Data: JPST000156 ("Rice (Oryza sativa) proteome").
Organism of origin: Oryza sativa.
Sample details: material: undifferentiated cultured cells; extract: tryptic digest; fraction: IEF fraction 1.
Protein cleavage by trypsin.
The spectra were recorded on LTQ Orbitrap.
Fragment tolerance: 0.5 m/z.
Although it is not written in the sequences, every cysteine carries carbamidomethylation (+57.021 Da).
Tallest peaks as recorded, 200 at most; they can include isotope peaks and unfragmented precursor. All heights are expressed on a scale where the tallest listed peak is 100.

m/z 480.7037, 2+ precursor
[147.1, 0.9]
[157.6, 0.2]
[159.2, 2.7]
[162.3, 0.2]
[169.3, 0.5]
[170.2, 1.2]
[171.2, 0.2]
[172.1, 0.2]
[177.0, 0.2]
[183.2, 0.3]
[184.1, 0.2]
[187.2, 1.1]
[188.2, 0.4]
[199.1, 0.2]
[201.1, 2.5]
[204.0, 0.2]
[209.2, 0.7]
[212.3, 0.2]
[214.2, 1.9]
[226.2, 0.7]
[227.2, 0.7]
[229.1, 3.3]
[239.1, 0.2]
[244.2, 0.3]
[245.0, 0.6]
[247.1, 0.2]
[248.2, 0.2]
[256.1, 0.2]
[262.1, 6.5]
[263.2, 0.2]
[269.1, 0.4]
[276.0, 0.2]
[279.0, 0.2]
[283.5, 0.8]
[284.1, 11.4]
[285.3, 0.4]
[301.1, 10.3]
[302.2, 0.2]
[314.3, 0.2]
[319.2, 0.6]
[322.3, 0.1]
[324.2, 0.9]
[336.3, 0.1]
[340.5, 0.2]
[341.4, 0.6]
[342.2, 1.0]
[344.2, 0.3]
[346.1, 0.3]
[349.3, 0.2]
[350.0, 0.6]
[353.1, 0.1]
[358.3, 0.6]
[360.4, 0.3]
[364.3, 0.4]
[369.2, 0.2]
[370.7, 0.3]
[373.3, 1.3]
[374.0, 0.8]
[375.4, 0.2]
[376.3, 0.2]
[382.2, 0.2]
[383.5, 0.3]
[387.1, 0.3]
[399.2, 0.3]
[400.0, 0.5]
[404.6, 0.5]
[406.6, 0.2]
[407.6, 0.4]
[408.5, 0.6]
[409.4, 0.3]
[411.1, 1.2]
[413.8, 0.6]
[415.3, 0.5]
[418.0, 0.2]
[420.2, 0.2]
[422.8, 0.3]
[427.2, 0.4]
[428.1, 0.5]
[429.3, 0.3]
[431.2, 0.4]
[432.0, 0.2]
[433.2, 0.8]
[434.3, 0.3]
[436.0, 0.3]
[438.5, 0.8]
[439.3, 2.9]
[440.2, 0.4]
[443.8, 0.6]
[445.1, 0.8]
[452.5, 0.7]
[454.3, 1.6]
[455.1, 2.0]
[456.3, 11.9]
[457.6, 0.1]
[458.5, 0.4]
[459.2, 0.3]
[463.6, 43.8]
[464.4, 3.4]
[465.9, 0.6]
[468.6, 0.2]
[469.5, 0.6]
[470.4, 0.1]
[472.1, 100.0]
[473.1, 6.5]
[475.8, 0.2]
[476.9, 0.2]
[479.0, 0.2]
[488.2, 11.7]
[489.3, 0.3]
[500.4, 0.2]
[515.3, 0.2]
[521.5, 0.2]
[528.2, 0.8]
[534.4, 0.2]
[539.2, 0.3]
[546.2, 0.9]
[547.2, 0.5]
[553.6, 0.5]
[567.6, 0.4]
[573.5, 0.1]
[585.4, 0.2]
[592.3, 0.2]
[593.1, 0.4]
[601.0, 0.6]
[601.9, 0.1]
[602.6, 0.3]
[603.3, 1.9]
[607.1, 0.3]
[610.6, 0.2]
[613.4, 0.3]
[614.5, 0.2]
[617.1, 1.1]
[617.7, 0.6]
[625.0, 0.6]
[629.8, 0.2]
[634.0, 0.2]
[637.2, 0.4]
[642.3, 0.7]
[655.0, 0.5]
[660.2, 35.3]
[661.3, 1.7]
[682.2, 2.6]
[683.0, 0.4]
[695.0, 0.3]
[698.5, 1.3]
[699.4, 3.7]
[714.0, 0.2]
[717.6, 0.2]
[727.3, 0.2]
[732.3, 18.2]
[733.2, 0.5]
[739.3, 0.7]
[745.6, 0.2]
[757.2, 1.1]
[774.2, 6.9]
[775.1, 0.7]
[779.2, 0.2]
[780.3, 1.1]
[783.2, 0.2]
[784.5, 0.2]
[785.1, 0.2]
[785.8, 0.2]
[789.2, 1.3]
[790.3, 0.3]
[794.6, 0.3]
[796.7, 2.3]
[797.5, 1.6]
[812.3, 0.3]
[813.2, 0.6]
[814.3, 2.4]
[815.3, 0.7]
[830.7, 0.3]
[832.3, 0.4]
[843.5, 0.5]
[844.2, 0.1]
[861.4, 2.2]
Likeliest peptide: WNGDPEDK
Certainty: 99%
Modifications: none | Theoretical neutral mass: 959.3985 Da | Precursor error: -5.9 ppm | Backbone bonds with an ion: 5 of 7 | Order not shown by the fragments: G3-D4, P5-E6
Labelled peaks: 262.1 [y2], 284.1 [b2-NH3], 301.1 [b2], 456.3 [b4-NH3], 472.1 [prec-H2O++], 488.2 [y4], 489.3 [y4 iso1], 660.2 [y6], 661.3 [y6 iso1], 682.2 [b6-NH3], 683.0 [b6-NH3 iso1], 699.4 [b6], 774.2 [y7], 775.1 [y7 iso1], 814.3 [b7], 815.3 [b7 iso1]